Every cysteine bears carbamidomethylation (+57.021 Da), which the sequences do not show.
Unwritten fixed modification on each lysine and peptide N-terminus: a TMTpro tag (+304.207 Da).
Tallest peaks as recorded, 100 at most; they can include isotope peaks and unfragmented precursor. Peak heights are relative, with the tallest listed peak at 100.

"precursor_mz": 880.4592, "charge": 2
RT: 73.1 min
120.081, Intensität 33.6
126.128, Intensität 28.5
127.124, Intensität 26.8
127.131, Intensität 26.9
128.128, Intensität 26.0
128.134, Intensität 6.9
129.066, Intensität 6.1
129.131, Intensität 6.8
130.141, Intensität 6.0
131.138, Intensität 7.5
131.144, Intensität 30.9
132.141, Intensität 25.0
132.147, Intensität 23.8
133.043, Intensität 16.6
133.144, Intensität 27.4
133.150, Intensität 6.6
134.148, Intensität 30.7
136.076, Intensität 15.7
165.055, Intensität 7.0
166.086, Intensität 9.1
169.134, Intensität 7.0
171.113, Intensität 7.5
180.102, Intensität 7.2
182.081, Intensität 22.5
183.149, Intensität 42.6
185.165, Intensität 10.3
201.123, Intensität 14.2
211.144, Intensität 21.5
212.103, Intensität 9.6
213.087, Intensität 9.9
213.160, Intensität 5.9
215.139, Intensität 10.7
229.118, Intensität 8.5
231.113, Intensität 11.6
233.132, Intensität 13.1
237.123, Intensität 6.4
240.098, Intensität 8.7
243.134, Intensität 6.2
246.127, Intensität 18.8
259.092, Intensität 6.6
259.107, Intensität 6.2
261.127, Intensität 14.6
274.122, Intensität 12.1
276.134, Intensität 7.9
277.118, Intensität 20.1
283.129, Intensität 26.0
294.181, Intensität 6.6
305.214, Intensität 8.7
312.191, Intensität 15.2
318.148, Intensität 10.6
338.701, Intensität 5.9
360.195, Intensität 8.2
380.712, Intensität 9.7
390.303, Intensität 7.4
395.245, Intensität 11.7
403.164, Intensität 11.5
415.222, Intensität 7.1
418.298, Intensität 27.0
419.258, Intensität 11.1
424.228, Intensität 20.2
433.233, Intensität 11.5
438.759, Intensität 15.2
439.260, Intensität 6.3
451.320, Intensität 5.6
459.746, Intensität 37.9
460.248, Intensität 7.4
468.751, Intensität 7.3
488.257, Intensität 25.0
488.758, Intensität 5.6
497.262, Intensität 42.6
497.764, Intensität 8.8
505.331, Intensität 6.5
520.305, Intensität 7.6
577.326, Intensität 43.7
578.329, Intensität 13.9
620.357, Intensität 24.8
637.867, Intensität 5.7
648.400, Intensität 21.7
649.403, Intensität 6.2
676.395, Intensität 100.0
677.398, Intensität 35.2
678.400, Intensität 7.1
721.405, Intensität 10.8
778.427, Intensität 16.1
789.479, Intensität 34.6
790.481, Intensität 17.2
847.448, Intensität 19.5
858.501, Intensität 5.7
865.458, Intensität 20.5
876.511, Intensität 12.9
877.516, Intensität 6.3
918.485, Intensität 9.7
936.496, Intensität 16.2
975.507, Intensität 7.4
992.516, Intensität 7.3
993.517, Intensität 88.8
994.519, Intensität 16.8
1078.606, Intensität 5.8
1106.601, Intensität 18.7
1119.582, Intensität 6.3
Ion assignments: imm. F (120.081), tag reporter (126.128), tag reporter (127.124), tag reporter (127.131), tag reporter (128.128), tag reporter (128.134), tag reporter (129.131), tag reporter (130.141), tag reporter (131.138), tag reporter (131.144), tag reporter (132.141), tag reporter (132.147), tag reporter (133.144), tag reporter (133.150), tag reporter (134.148), y1+ (166.086), y2-H2O+ (277.118), tag ion (305.214), int(GLM[+15.9949]) (318.148), int(M[+15.9949]LV) (360.195), a1+ (390.303), b1+ (418.298), b2+ (505.331), b3+ (620.357), b4+ (721.405), b5+ (778.427), b6-H2O+ (847.448), b6+ (865.458), b7-H2O+ (918.485), b7+ (936.496), b8-H2O+ (975.507), b8+ (993.517), b8+ 13C (994.519), a9+ (1078.606), b9+ (1106.601)
Proposed peptide: ISDTGSAGLM[+15.9949]LVEF [99%]
Monoisotopic mass: 1758.9034 Da
Intensity explained: 41%
Bond coverage: 10 of 13
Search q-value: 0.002
Measured neutral mass: 1758.904 Da
Specificity: one end was not made by the enzyme
Order not fixed by the main ion series: M10-E13

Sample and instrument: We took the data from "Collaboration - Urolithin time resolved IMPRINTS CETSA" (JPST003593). The biological source of the sample is Homo sapiens. Experimental condition: strain: HEK293; material: cells; fraction: 8. Proteins were proteolysed with trypsin. Instrument: Q Exactive; fragmentation: HCD.